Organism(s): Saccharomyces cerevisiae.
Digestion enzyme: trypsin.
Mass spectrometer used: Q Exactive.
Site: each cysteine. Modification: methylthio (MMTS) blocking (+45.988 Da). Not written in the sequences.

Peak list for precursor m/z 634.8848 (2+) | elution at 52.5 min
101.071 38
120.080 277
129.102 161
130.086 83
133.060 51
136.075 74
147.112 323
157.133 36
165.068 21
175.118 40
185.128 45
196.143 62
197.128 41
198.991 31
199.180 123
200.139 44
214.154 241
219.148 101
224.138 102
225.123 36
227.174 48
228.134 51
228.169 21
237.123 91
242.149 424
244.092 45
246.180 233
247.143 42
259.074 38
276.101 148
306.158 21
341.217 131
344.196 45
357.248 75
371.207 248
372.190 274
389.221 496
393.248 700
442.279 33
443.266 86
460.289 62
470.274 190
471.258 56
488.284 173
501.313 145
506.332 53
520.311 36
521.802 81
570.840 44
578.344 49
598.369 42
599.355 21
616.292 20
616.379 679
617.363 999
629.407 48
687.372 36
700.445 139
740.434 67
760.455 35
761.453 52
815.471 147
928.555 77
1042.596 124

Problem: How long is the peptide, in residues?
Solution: Peptide length = 11 residues.

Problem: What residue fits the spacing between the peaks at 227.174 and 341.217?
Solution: The step is 114.043; asparagine (N) has residue mass 114.043 and matches it.

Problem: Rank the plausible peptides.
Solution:
1) LLNLDAKPTRK (prob. 99%)

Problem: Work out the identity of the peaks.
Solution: y1-H2O = 129.10 | y1-NH3 = 130.09 | y1 = 147.11 | a2 = 199.18 | b2 = 227.17 | b3 = 341.22 | y4 = 501.31 | y9 2+ = 521.80 | y10 2+ = 578.34 | y5 = 629.41 | y6 = 700.45 | y7 = 815.47 | y8 = 928.56 | y9 = 1042.60

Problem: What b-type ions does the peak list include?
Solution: b2 and b3.

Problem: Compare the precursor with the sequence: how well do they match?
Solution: Expected m/z 634.8879; deviation -4.9 ppm.

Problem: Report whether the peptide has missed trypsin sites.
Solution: 1 skipped, after R10.

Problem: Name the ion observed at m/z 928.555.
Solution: m/z 928.555 is assigned as y8, that is, the last 8 residues (LDAKPTRK), charge 1+.